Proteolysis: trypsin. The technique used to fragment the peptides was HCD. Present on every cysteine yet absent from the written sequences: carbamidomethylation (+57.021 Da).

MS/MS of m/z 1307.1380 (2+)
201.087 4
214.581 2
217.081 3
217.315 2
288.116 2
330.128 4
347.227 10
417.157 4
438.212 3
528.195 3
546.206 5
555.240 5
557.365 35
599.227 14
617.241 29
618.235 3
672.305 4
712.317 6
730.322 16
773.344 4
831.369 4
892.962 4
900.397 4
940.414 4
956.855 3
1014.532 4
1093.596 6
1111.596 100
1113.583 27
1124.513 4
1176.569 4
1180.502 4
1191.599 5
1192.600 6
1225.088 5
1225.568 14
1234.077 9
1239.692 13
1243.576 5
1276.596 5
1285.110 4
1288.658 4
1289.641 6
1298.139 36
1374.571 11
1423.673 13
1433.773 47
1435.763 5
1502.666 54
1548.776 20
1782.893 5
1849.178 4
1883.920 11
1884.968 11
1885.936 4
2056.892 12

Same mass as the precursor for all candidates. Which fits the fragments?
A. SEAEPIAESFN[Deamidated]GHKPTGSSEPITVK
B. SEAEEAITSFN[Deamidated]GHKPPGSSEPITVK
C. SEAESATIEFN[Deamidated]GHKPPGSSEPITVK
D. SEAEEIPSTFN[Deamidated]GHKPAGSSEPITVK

The answer is SEAEEAITSFN[Deamidated]GHKPPGSSEPITVK, option B.

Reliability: secure, 99%
Annotation:
  201.09 EA internal
  217.08 b_2
  288.12 b_3
  330.13 EAE internal
  347.23 y_3
  417.16 b_4
  528.20 b_5-H2O
  546.21 b_5
  555.24 PPGSSE internal
  557.37 y_5
  599.23 b_6-H2O
  617.24 b_6
  712.32 b_7-H2O
  730.32 b_7
  831.37 b_8
  900.40 b_9-H2O
  1014.53 y_10
  1093.60 y_11-H2O
  1111.60 y_11
  1180.50 b_11
  1225.09 b_24-H2O²⁺
  1225.57 b_24-NH3²⁺
  1234.08 b_24²⁺
  1239.69 y_12
  1298.14 p-H2O²⁺
  1374.57 b_13
  1433.77 y_14
  1502.67 b_14
  1548.78 y_15
  1782.89 y_17
  1883.92 y_18
  2056.89 b_20